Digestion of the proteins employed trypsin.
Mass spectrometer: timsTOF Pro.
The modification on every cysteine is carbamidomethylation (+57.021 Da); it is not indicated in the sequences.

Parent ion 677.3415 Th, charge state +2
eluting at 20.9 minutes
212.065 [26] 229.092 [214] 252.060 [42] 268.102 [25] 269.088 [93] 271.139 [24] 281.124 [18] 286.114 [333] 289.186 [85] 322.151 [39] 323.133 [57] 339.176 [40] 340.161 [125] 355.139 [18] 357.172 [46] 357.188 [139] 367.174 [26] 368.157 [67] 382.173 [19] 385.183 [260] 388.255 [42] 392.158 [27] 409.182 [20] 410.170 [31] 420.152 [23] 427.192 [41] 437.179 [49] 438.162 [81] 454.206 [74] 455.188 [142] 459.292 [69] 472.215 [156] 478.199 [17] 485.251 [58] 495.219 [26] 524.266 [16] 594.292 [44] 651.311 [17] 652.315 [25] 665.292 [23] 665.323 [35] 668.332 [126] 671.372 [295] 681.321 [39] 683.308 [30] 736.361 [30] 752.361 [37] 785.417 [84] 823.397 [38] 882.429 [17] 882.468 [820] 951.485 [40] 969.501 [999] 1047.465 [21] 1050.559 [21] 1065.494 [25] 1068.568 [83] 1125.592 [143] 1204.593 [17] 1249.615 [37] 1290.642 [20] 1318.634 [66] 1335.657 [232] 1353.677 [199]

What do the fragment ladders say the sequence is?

The precursor's neutral mass is 1352.668 Da, given m/z 677.3415 and charge 2+.

Reading the y ions from the C-terminus, with water plus a proton (19.018) as the start:
y 289.186: +270.168 = a gap, not read here
y 388.255: +99.069 = V
y 459.292: +71.037 = A
y 671.372: +212.080 = a gap consistent with D + P
y 785.417: +114.045 = N
y 882.468: +97.051 = P
y 969.501: +87.033 = S
y 1068.568: +99.067 = V
y 1125.592: +57.024 = G
Mass difference, last y ion to MH+: 228.08 = a gap consistent with M + P, or N + N

b series read N-terminus first; origin at a proton (1.007):
b2 229.092: +228.085 = a gap consistent with M + P, or N + N
b3 286.114: +57.022 = G
b4 385.183: +99.069 = V
b5 472.215: +87.032 = S
b7 683.308: +211.093 = a gap consistent with N + P
b 1065.494: +382.186 = a gap, not read here
Interval from the last b ion to the full peptide (MH+ less H2O): 270.17 = a gap, not read here

What the steps support is <gap 228.085>GVSPN<gap 212.080>AV<gap 270.168>; they leave the rest open.

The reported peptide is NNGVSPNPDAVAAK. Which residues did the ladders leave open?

228.085 = NN (calculated 228.086)
212.080 = PD (calculated 212.080)
270.168 = AAK (calculated 270.169)
Whole peptide: calculated 1352.668 Da, measured 1352.668.

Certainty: confident, 99%
Peak labels: 289.186 -> y3, 388.255 -> y4, 459.292 -> y5, 671.372 -> y7, 785.417 -> y8, 882.468 -> y9, 969.501 -> y10, 485.251 -> y10++, 1068.568 -> y11, 1125.592 -> y12, 229.092 -> b2, 286.114 -> b3, 385.183 -> b4, 472.215 -> b5, 683.308 -> b7, 1065.494 -> b11, 951.485 -> y10-H2O, 1050.559 -> y11-H2O, 212.065 -> b2-NH3, 268.102 -> b3-H2O, 269.088 -> b3-NH3, 367.174 -> b4-H2O, 368.157 -> b4-NH3, 454.206 -> b5-H2O, 455.188 -> b5-NH3, 357.188 -> a4, 668.332 -> precursor-H2O++, 1353.677 -> precursor, 271.139 -> internal-NGV, 495.219 -> internal-PNPDA, 594.292 -> internal-PNPDAV